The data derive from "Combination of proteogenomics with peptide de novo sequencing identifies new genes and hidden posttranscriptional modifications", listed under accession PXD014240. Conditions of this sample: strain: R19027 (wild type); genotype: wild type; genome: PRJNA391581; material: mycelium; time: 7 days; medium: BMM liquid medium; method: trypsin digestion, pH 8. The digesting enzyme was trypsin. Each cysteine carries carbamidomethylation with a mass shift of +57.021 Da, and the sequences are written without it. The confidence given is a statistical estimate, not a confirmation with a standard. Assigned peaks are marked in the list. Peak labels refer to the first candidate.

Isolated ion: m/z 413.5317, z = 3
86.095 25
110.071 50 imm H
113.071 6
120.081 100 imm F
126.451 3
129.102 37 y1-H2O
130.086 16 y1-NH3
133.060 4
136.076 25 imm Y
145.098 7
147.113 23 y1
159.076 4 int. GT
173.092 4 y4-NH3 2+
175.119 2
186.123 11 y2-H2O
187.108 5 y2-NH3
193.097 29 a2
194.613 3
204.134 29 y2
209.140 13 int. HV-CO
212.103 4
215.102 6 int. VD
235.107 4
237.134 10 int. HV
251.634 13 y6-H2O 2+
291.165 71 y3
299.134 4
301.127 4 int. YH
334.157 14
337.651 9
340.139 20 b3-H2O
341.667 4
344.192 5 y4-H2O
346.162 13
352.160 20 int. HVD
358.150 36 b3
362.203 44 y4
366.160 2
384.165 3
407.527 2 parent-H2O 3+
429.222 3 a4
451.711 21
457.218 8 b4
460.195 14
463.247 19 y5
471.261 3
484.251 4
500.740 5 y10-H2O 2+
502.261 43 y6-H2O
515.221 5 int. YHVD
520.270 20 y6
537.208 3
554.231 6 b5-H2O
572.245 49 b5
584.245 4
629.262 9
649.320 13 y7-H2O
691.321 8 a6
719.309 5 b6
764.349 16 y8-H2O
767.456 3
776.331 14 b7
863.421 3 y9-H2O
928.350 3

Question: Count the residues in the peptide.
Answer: 12 residues long.

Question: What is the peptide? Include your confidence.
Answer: GYHVDFGTASGK
Estimated confidence: 0.99

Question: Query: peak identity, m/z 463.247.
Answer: mz=463.247; ion=y5; description=the last 5 residues (TASGK), charge 1+

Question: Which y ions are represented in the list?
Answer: y1, y2, y3, y4, y5 and y6.

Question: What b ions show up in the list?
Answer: b3, b4, b5, b6 and b7.